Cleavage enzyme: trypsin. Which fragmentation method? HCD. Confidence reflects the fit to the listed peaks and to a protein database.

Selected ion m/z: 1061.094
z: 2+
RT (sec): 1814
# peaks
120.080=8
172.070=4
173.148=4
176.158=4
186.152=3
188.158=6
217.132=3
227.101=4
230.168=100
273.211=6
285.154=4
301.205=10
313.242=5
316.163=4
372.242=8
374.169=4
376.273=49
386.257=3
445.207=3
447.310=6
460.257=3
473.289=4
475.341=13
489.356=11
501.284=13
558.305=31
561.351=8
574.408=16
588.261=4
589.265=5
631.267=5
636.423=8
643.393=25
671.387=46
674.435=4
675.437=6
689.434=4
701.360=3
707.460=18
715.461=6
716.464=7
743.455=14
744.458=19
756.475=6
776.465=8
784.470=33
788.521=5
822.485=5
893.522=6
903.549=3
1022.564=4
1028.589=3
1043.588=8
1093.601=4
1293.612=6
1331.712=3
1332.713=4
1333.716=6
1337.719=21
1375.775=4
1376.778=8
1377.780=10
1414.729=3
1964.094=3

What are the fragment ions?
y1: 376.273
y2: 489.356
y3: 636.423
y4: 707.460
y5: 822.485
y6: 893.522
y7: 1022.564
y8: 1093.601
y10: 1337.719
b1: 301.205
b2: 372.242
b3: 501.284
b4: 558.305
b5: 671.387
b6: 784.470
b8: 1028.589
b12: 1414.729
a1: 273.211
a3: 473.289
a5: 643.393
a6: 756.475
int. PFA: 316.163
int. PFAE: 445.207
int. PFAEAD: 631.267
F immonium: 120.080
whole tag: 230.168

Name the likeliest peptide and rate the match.
[TMT6plex]-AAEGLLPFAEADAFLK[TMT6plex]
Assignment confidence: 0.99

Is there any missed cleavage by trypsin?
No missed sites.

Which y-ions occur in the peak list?
y1, y2, y3, y4, y5, y6, y7, y8 and y10.

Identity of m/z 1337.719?
Ion: y10. m/z: 1337.719. Corresponds to the last 10 residues (PFAEADAFLK), charge 1+.